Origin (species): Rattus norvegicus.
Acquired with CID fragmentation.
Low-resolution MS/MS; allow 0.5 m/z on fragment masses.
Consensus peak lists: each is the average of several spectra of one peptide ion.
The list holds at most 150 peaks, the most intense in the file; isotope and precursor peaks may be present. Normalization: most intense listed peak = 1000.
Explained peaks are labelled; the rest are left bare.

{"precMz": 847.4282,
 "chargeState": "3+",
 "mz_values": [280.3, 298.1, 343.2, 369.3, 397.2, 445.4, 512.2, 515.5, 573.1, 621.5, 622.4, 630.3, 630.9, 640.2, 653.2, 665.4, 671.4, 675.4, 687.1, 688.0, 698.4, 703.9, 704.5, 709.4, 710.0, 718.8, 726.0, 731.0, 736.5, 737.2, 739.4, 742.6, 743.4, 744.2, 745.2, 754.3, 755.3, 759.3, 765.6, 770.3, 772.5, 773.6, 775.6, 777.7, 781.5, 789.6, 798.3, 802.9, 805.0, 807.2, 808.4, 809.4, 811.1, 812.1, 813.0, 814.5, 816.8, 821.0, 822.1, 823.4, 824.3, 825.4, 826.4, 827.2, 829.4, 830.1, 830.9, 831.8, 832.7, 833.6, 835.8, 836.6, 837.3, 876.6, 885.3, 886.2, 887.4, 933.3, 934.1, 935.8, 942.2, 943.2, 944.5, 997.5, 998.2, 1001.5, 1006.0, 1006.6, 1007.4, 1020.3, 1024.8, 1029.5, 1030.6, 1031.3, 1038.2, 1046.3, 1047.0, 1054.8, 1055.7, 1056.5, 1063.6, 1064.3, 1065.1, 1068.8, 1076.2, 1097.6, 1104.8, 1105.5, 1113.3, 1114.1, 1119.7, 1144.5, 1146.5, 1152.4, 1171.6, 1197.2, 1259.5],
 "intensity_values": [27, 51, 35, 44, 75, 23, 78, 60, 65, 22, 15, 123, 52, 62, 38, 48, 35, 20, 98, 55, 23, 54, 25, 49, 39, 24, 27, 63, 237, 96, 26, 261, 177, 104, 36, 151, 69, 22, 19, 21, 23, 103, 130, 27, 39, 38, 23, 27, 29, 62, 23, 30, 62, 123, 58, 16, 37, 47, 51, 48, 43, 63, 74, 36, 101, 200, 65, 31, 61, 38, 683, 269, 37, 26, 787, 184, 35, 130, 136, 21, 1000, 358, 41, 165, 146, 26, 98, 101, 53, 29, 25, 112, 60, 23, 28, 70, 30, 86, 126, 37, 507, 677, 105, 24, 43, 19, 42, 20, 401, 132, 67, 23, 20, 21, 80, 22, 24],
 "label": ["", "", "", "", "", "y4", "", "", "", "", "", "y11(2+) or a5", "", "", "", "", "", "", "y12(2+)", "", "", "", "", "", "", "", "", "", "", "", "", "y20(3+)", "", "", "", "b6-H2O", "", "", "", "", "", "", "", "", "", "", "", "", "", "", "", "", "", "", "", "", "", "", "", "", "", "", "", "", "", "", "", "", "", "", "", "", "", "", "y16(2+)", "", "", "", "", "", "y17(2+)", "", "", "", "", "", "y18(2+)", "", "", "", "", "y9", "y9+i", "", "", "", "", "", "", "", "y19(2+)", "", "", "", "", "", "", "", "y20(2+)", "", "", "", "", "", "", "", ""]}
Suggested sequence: EWVDQNSPVLLDDPVLC[Carbamidomethyl]DVAKK
Probability: 0.98
Elemental formula: C112H178N28O37S
Theoretical neutral mass: 2539.2628 Da
Share of listed intensity explained: 32%
Residues the ladder does not order: E1-W2, S7-L10, L11-D13, P14-D18, V19-K22